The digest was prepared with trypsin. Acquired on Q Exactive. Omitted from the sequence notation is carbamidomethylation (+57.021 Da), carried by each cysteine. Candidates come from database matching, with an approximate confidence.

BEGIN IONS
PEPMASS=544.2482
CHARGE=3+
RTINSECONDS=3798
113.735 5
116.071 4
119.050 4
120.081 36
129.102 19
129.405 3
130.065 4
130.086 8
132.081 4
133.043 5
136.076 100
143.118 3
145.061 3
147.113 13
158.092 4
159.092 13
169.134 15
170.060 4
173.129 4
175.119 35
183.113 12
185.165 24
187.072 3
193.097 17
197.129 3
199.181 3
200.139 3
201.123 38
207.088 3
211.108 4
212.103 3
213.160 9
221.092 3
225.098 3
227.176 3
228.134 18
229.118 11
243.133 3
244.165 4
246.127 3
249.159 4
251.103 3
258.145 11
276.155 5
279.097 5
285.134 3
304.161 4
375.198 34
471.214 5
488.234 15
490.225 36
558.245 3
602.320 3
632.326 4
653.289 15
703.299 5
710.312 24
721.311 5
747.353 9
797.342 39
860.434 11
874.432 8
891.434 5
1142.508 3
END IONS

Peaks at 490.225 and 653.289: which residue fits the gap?
Observed 163.064, residue mass 163.063, matched to tyrosine (Y).

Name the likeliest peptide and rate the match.
WFHSYISGYDAER, probability 99%

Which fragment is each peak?
120.081 immonium F; 136.076 immonium Y; 145.061 int SG; 158.092 y(1)-NH3; 159.092 immonium W; 173.129 int IS-CO; 175.119 y(1); 183.113 int IS-H2O; 187.072 int DA; 193.097 int GY-CO; 201.123 int IS; 207.088 int HS-H2O; 221.092 int GY; 225.098 int HS; 251.103 int SY; 258.145 int ISG; 279.097 int YD; 285.134 int FH; 304.161 y(2); 375.198 y(3); 471.214 b(3); 490.225 y(4); 558.245 b(4); 653.289 y(5); 703.299 b(5)-H2O; 710.312 y(6); 721.311 b(5); 797.342 y(7); 1142.508 y(10)-H2O

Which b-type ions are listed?
b3, b4 and b5.